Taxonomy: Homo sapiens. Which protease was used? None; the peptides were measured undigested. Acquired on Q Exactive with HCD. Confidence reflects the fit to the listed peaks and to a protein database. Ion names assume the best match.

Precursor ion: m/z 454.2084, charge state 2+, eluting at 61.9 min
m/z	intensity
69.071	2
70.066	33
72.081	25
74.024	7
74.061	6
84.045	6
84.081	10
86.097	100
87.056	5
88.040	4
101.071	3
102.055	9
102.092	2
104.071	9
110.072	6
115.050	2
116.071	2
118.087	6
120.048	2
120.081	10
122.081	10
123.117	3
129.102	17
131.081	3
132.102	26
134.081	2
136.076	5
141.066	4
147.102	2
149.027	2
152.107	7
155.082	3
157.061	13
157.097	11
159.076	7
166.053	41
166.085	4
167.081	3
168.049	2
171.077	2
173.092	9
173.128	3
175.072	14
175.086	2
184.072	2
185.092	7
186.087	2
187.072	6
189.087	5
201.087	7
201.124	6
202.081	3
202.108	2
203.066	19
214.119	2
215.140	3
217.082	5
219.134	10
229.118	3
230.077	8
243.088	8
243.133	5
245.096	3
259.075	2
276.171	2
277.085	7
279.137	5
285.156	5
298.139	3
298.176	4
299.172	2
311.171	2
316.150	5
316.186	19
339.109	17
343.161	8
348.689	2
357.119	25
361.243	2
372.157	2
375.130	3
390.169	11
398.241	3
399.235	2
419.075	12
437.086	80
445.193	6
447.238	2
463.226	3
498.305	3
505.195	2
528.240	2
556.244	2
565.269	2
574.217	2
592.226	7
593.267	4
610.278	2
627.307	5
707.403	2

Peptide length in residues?
Number of residues: 8.

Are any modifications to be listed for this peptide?
Yes. To report: oxidation on M5.

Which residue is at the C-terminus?
The residue is leucine or isoleucine (L/I).

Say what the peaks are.
- 132.10: y1
- 219.13: y2
- 316.19: y3
- 463.23: y4
- 203.07: b2
- 316.15: b3
- 445.19: b4
- 592.23: b5
- 201.12: y2-H2O
- 298.18: y3-H2O
- 298.14: b3-H2O
- 574.22: b5-H2O
- 175.07: a2
- 372.16: internal-LEM(ox)-H2O
- 390.17: internal-LEM(ox)
- 505.20: internal-DLEM(ox)
- 70.07: P immonium
- 84.05: E-H2O immonium
- 86.10: L/I immonium
- 88.04: D immonium
- 102.06: E immonium

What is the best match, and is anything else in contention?
SDLEM(ox)PSL
Confidence in the match: 99%

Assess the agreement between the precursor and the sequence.
By calculation the m/z is 454.2075, which means an error of +2.0 ppm.